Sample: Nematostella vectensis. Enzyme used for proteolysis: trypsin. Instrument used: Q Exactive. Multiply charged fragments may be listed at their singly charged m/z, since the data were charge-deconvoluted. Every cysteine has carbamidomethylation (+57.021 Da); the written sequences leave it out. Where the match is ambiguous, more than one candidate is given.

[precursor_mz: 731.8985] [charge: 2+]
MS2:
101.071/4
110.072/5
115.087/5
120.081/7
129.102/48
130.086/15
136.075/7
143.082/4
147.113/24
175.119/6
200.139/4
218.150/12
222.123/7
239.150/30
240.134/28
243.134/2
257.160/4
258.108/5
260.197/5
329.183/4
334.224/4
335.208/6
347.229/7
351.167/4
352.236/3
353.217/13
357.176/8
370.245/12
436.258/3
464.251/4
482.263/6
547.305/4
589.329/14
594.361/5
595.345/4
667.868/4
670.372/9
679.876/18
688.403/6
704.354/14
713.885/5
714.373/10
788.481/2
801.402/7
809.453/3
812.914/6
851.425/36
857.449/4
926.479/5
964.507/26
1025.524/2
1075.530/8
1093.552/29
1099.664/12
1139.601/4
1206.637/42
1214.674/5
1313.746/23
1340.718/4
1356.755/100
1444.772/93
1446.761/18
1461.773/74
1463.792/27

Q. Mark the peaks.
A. a(1) 101.071, F immonium 120.081, y(1)-18 129.102, y(1)-17 130.086, y(1) 147.113, b(2)-18 239.150, b(2)-17 240.134, b(2) 257.160, y(2) 260.197, internal QSI 329.183, y(3) 347.229, b(3)-18 352.236, b(3)-17 353.217, b(3) 370.245, b(4)-17 482.263, y(5) 589.329, b(5)-18 594.361, b(5)-17 595.345, y(11)^2 667.868, y(6) 704.354, y(7) 851.425, y(8) 964.507, y(9) 1093.552, y(10) 1206.637

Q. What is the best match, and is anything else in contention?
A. {"QKLELFDNQSIK": "99%"}